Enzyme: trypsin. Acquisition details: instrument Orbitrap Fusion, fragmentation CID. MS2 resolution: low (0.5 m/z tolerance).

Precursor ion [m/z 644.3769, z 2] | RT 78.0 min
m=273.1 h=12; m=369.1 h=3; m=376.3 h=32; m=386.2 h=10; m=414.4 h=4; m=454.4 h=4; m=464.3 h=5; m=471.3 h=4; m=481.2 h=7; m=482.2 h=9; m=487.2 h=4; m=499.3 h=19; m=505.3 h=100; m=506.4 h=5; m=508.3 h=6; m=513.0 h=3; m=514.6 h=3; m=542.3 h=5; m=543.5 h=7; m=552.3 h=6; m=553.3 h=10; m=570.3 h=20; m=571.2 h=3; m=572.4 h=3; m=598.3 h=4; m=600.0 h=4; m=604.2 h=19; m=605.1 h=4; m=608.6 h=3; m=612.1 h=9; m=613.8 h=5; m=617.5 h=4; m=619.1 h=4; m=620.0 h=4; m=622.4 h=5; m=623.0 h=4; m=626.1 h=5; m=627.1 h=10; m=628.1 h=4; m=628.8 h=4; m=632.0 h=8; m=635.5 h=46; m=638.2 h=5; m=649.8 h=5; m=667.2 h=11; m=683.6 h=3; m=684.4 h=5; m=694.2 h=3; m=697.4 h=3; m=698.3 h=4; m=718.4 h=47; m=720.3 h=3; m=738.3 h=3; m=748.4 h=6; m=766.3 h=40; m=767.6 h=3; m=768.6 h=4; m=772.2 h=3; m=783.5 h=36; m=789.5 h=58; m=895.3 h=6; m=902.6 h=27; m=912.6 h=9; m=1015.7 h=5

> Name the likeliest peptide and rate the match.
#1 SNALLANVEK(tmt)	99%

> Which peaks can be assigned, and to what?
273.1 is b3, 369.1 is b4-NH3, 376.3 is y1, 386.2 is b4, 471.3 is a5, 481.2 is b5-H2O, 482.2 is b5-NH3, 499.3 is b5, 505.3 is y2, 506.4 is y2 M+1, 508.3 is y7++, 542.3 is a6, 552.3 is b6-H2O, 553.3 is b6-NH3, 570.3 is b6, 571.2 is b6 M+1, 604.2 is y3, 605.1 is y3 M+1, 635.5 is p-H2O++, 684.4 is b7, 718.4 is y4, 783.5 is b8, 789.5 is y5, 902.6 is y6, 912.6 is b9, 1015.7 is y7

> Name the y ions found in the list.
y1, y2, y3, y4, y5, y6 and y7.